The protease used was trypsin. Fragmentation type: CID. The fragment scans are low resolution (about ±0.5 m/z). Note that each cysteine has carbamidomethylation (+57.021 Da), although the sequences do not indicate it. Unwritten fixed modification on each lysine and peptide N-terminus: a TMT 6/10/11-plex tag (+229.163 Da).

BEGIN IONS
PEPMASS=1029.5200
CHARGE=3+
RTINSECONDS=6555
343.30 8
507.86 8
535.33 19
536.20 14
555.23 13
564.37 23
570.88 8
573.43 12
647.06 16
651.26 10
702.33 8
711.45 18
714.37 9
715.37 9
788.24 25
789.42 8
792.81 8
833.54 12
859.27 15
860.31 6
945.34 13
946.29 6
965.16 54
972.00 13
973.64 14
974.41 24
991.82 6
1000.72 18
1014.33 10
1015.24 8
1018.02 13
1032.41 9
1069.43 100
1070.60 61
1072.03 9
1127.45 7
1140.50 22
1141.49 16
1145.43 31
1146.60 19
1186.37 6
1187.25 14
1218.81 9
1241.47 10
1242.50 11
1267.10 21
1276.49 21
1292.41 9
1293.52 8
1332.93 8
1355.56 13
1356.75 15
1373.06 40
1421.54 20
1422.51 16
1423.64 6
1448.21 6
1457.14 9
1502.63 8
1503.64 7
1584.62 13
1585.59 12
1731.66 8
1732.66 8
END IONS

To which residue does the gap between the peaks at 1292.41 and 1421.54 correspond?
The separation is 129.13, consistent with glutamate (E) at residue mass 129.04.

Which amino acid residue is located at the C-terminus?
Arginine [R].

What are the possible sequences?
LPDFQDSIFEYFNTAPLAHDLTFR
Confidence: almost certain

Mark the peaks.
* 536.20 = y4
* 651.26 = y5
* 788.24 = y6
* 859.27 = y7
* 1069.43 = y9
* 535.33 = y9 2+
* 1140.50 = y10
* 570.88 = y10 2+
* 1241.47 = y11
* 1355.56 = y12
* 1502.63 = y13
* 833.54 = y14 2+
* 1072.03 = y18 2+
* 1373.06 = y23 2+
* 555.23 = b3
* 702.33 = b4
* 945.34 = b6
* 1032.41 = b7
* 1145.43 = b8
* 1292.41 = b9
* 1421.54 = b10
* 711.45 = b10 2+
* 1584.62 = b11
* 792.81 = b11 2+
* 1731.66 = b12
* 974.41 = b14 2+
* 1218.81 = b19 2+
* 1276.49 = b20 2+
* 1332.93 = b21 2+
* 1457.14 = b23 2+
* 1014.33 = b7-H2O
* 1127.45 = b8-H2O
* 965.16 = b14-H2O 2+
* 1267.10 = b20-H2O 2+ or y21 2+
* 789.42 = y6 isotope
* 860.31 = y7 isotope
* 946.29 = b6 isotope
* 1015.24 = b7-H2O isotope
* 1070.60 = y9 isotope
* 1141.49 = y10 isotope
* 1146.60 = b8 isotope
* 1293.52 = b9 isotope
* 1422.51 = b10 isotope
* 1503.64 = y13 isotope
* 1585.59 = b11 isotope
* 1732.66 = b12 isotope

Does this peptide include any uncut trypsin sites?
It has none.

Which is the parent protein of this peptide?
Serine/threonine-protein kinase MRCK beta (Cdc42bpb, Q7TT50), residues 944 to 967.

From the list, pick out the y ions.
y4, y5, y6, y7, y9, y10, y11, y12, y13, y14, y18 and y23.